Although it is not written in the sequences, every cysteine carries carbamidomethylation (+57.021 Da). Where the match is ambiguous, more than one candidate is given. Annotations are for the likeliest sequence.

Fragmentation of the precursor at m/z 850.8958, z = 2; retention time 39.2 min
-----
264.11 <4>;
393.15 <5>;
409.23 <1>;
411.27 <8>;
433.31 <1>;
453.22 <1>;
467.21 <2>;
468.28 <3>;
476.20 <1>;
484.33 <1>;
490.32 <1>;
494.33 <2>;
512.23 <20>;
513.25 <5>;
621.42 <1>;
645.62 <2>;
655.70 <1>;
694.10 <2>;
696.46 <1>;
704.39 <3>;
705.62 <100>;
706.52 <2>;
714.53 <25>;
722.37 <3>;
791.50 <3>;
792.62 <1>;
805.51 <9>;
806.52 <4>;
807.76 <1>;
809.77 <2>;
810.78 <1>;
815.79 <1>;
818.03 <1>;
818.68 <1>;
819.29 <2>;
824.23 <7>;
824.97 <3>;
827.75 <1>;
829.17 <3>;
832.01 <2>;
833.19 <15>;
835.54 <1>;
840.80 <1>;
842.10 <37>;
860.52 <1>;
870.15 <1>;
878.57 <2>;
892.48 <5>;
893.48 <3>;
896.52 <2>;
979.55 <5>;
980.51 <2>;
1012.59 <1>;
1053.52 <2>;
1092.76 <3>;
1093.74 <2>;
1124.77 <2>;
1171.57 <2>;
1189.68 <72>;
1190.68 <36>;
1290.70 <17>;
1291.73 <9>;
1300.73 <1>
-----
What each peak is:
| m/z | ion |
|---|---|
| 805.51 | y6 |
| 892.48 | y7 +S |
| 979.55 | y8 +S |
| 1189.68 | y10 +PL |
| 1290.70 | y11 +T |
| 714.53 | y12^2+ +H |
| 411.27 | b3 +SWH |
| 512.23 | b4 +T |
| 722.37 | b6 +PL |
| 896.52 | b8 +SS |
| 705.62 | y12-18^2+ |
| 393.15 | b3-18 |
| 704.39 | b6-18 |
| 791.50 | b7-18 |
| 842.10 | precursor-18^2+ |
| 513.25 | b4 iso1 |
| 792.62 | b7-18 iso1 |
| 806.52 | y6 iso1 |
| 893.48 | y7 iso1 |
| 980.51 | y8 iso1 |
| 1190.68 | y10 iso1 |
| 1291.73 | y11 iso1 |
Peptide: SWHTPLSSPSMWER
Assignment confidence: secure
Modified residues: none
Calculated mass: 1699.7777 Da
Precursor mass error: -0.4 ppm
Explained intensity: 81%
Protein match: Uncharacterized protein (Tb07.13M20.420, Q57YA9)
Protein positions: 130-143
Precursor neutral mass: 1699.777 Da

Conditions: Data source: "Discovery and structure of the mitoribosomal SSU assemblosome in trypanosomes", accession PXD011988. Species sampled: Trypanosoma brucei brucei TREU927. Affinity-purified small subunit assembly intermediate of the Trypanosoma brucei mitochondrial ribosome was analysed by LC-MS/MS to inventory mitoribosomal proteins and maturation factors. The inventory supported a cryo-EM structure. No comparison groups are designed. Conditions of this sample: strain: TREU927; material: affinity-purified mitoribosomal small subunit assembly intermediate. Peptides were generated by digestion with trypsin. Measurements were performed with LTQ Orbitrap Elite as the instrument. Fragment m/z values are accurate only to about 0.5.